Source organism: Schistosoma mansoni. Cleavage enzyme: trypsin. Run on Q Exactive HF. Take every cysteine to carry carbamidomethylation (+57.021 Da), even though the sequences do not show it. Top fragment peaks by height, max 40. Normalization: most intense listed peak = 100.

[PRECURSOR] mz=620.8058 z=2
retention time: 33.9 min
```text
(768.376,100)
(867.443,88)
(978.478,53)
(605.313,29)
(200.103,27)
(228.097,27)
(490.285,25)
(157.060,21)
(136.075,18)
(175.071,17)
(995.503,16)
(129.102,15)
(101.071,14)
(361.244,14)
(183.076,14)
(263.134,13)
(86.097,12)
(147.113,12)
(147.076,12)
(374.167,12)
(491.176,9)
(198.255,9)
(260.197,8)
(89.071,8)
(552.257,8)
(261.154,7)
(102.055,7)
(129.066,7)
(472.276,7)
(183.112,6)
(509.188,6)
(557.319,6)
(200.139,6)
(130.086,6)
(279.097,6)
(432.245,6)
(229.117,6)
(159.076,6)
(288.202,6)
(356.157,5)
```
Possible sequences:
- SSAQVYDETLK	99%
Modifications: none
Monoisotopic mass: 1239.5983 Da
Intensity explained: 83%
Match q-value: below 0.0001
Order taken from the database: none
Ion assignments: 768.376 -> y6+, 867.443 -> y7+, 978.478 -> y8-NH3+, 605.313 -> y5+, 200.103 -> int. AQ, 228.097 -> b3-H2O+, 490.285 -> y4+, 157.060 -> b2-H2O+, 136.075 -> immonium Y, 175.071 -> b2+, 995.503 -> y8+, 129.102 -> y1-H2O+, 101.071 -> immonium Q, 361.244 -> y3+, 86.097 -> immonium L/I, 147.113 -> y1+, 147.076 -> a2+, 374.167 -> b4+, 260.197 -> y2+, 102.055 -> immonium E, 472.276 -> y4-H2O+, 509.188 -> int. YDET, 130.086 -> y1-NH3+, 279.097 -> int. YD, 159.076 -> int. SA, 356.157 -> b4-H2O+